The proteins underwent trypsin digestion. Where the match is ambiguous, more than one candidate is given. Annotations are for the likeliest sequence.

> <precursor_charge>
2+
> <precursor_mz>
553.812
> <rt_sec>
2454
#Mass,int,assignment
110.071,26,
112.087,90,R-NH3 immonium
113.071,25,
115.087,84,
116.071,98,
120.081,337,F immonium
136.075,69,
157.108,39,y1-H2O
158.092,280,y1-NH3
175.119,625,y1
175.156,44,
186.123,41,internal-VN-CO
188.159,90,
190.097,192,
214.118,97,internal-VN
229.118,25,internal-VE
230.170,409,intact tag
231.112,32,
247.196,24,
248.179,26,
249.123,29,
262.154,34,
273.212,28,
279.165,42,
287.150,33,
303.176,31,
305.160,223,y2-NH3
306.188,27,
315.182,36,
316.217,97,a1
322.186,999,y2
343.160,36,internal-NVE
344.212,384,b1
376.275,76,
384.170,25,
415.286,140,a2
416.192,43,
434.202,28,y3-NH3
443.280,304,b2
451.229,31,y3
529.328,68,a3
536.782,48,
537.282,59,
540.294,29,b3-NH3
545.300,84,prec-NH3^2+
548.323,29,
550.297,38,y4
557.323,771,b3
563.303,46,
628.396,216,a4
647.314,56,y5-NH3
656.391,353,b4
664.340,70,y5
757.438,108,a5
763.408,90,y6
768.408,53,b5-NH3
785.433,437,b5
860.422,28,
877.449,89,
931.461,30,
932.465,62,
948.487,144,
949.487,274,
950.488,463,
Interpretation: [+229.1629]-NVNVEFR (confidence 99%)
Modified residues: a TMT 6/10/11-plex tag on the N-terminus; Intensity explained: 73%; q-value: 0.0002; Order not shown by the fragments: none